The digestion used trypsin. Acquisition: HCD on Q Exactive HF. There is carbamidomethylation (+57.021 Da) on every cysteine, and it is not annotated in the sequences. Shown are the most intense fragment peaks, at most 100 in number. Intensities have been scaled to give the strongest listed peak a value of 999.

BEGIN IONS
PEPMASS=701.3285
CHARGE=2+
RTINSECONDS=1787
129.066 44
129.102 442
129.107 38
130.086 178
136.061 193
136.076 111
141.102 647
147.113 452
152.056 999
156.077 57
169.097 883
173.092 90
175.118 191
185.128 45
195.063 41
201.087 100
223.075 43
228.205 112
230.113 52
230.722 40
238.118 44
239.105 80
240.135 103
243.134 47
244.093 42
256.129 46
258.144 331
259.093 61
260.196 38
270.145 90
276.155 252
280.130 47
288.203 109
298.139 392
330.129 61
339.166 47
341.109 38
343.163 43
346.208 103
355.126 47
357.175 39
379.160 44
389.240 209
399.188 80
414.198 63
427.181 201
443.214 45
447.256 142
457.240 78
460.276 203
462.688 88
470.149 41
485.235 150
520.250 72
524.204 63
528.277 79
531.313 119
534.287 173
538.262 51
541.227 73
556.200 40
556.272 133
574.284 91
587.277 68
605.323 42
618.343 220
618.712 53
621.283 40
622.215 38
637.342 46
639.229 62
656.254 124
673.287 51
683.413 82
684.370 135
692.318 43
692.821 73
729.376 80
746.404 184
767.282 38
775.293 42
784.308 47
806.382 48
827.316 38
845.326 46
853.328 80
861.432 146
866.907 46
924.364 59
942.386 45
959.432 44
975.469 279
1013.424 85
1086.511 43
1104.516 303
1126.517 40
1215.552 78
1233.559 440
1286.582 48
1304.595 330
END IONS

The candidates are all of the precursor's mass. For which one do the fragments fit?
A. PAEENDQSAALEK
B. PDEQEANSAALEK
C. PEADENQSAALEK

Selected: A, PAEENDQSAALEK.

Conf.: very strong, 99%
Matched peaks: 147.113 is y1+, 276.155 is y2+, 389.240 is y3+, 460.276 is y4+, 531.313 is y5+, 618.343 is y6+, 746.404 is y7+, 861.432 is y8+, 975.469 is y9+, 1104.516 is y10+, 1233.559 is y11+, 1304.595 is y12+, 169.097 is b2+, 298.139 is b3+, 427.181 is b4+, 541.227 is b5+, 656.254 is b6+, 784.308 is b7+, 942.386 is b9+, 1013.424 is b10+, 129.102 is y1-H2O+, 130.086 is y1-NH3+, 258.144 is y2-H2O+, 729.376 is y7-NH3+, 1086.511 is y10-H2O+, 1215.552 is y11-H2O+, 1286.582 is y12-H2O+, 280.130 is b3-H2O+, 639.229 is b6-NH3+, 767.282 is b7-NH3+, 853.328 is b8-H2O+, 924.364 is b9-H2O+, 141.102 is a2+, 270.145 is a3+, 399.188 is a4+, 692.318 is prec-H2O++, 692.821 is prec-NH3++, 173.092 is internal AE-CO, 185.128 is internal AL, 201.087 is internal AE, 230.113 is internal SAA, 243.134 is internal LE, 244.093 is internal EN, 259.093 is internal EE, 330.129 is internal AEE